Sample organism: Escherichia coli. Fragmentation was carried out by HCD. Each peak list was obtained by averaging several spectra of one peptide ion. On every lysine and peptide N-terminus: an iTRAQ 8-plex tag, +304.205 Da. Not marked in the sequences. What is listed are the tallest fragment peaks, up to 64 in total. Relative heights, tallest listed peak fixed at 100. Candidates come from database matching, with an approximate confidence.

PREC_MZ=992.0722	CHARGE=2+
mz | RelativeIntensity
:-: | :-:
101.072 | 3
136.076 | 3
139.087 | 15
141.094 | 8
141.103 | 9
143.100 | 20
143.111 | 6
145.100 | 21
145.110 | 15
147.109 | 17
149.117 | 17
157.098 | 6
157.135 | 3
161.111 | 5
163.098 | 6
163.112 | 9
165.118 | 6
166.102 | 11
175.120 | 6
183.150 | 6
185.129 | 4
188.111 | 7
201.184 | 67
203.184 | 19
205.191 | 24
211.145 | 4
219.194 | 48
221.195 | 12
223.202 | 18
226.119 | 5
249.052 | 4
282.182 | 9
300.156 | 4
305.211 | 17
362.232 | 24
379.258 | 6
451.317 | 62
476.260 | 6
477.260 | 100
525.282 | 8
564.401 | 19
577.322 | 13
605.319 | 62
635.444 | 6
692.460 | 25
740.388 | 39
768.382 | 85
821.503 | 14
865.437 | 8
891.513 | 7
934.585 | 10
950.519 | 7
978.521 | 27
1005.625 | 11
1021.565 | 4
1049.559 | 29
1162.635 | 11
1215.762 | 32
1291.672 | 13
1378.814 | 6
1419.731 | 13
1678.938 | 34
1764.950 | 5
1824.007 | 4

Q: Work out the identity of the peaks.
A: y1 451.317 | y2 564.401 | y3 635.444 | y4 692.460 | y5 821.503 | y6 934.585 | y7 1005.625 | y9 1215.762 | y10 1378.814 | b1 362.232 | b2 477.260 | b3 605.319 | b4 768.382 | b5 865.437 | b6 978.521 | b7 1049.559 | b8 1162.635 | b9 1291.672 | b11 1419.731 | a3 577.322 | a4 740.388 | a6 950.519 | a7 1021.565 | IA-CO internal 157.135 | PI-CO internal 183.150 | IA internal 185.129 | PI internal 211.145 | PIA internal 282.182 | LEG internal 300.156 | imm Q 101.072 | imm Y 136.076 | whole tag 305.211

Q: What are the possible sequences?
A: GDQYPIALEGALK
Probability correct: 0.99